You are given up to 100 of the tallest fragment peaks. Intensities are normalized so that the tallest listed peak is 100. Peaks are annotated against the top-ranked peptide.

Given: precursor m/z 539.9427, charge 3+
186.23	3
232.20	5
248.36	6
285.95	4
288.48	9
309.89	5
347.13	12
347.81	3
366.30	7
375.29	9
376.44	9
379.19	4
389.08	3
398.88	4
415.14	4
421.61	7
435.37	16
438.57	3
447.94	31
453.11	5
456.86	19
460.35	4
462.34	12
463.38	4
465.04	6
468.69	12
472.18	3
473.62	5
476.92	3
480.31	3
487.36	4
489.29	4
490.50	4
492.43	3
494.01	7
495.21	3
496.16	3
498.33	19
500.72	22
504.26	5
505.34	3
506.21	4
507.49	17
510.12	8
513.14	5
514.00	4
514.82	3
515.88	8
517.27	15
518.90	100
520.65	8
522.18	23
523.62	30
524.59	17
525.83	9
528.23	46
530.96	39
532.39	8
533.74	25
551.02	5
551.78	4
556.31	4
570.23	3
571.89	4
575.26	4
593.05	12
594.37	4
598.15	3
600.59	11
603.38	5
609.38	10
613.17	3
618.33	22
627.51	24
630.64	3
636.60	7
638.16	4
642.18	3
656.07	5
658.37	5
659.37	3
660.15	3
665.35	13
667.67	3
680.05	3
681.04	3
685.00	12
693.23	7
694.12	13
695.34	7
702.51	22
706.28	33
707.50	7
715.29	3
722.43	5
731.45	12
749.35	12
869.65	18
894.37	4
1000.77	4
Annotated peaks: 232.20 y2, 347.13 y3, 375.29 y6(2+), 435.37 b5(2+), 447.94 y7-18(2+), 456.86 y7(2+), 500.72 b6(2+), 506.21 b2, 517.27 y4, 575.26 b3-18, 618.33 y5, 627.51 b8-18(2+), 685.00 b9-18(2+), 694.12 b9(2+), 706.28 b4, 749.35 y6
Putative peptide: (+229.16)-EFSIYMTK(+42.01)DGR
Certainty: 99%
Error: -0.5 ppm
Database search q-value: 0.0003
Organism: Homo sapiens
Observed mass: 1616.806 Da
Order taken from the database: E1-F2, S3-I4, G10-R11

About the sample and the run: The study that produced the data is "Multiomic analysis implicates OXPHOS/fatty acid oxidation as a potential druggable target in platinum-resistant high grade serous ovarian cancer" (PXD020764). The sample under study is from Homo sapiens. Conditions of this sample: material: cells; health: high grade serous ovarian cancer; extract: acetyl-lysine peptide enrichment (acetylome); multiplexed conditions: cell line pairs (platinum-sensitive and resistant), carboplatin 8 h, 24 h or vehicle, plus bridge channel. Proteolysis was carried out with trypsin. Acquisition details: instrument Orbitrap Fusion, fragmentation CID. Fragment masses are of low resolution, good to about 0.5 m/z.